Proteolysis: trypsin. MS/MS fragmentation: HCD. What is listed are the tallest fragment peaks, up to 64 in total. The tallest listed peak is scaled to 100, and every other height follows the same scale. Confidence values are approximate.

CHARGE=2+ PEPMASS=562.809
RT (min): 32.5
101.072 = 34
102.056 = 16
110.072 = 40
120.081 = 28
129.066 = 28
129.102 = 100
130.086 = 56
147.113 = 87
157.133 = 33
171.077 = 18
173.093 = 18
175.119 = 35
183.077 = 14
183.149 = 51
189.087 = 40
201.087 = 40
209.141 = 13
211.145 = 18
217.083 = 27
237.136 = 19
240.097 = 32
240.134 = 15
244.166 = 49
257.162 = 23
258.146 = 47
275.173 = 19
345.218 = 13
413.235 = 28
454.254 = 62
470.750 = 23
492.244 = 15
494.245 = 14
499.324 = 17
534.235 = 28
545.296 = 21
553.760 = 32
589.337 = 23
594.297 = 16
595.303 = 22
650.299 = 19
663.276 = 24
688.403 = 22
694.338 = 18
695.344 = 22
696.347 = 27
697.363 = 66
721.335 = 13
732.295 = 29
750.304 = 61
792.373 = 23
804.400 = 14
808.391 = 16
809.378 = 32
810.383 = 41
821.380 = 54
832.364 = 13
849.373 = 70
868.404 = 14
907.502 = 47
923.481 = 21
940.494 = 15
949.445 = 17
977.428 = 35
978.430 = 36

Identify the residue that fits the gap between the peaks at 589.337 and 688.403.
Taking the difference yields 99.066, in agreement with valine (V), residue mass 99.068.

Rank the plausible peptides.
{"AIDHVVNSAAK": "99%"}

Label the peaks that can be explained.
* 147.113 = y1 +K
* 589.337 = y6
* 688.403 = y7 +V
* 413.235 = y8++ +H
* 940.494 = y9 +D
* 470.750 = y9++
* 129.102 = y1-H2O
* 130.086 = y1-NH3
* 157.133 = a2
* 110.072 = imm H

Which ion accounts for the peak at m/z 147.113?
The peak at m/z 147.113 comes from y1, that is, the last residue (K), charge 1+.

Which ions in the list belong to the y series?
y1, y6, y7, y8 and y9.

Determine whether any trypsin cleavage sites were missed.
There are none.